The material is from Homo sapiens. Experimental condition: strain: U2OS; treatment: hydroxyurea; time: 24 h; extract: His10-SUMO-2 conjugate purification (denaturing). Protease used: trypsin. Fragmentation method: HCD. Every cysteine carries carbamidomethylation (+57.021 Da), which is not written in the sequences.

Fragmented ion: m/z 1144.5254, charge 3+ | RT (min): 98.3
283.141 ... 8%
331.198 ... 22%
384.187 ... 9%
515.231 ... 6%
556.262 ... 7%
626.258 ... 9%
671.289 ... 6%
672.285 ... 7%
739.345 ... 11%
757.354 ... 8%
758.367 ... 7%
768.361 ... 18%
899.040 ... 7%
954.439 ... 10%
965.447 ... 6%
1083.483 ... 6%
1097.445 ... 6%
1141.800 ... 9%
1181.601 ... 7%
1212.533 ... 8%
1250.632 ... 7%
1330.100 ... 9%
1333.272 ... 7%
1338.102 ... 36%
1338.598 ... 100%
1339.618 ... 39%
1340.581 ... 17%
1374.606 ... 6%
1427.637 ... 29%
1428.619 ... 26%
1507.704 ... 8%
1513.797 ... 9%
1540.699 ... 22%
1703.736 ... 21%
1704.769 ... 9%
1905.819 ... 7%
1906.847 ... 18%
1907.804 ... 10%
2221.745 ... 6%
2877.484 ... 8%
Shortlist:
#1 EMTGPQLPESLEDVAMYISQEEWGHQDPSK	90%
Calculated monoisotopic mass: 3430.5333 Da
Precursor error: +6.1 ppm
Share of listed intensity explained: 63%
Bond coverage: 11 of 29
Protein's organism: Homo sapiens
Annotation: 283.141 = internal GPQ, 331.198 = y3, 384.187 = internal TGPQ, 556.262 = internal PESLE, 626.258 = b6-H2O, 671.289 = internal PESLED, 739.345 = b7-H2O, 757.354 = b7, 768.361 = y7, 954.439 = y8, 965.447 = b9-H2O, 1083.483 = y9, 1212.533 = y10, 1338.102 = y23 2+, 1338.598 = y23 2+ 13C, 1340.581 = y11, 1427.637 = b13, 1540.699 = y13, 1703.736 = y14, 1905.819 = y16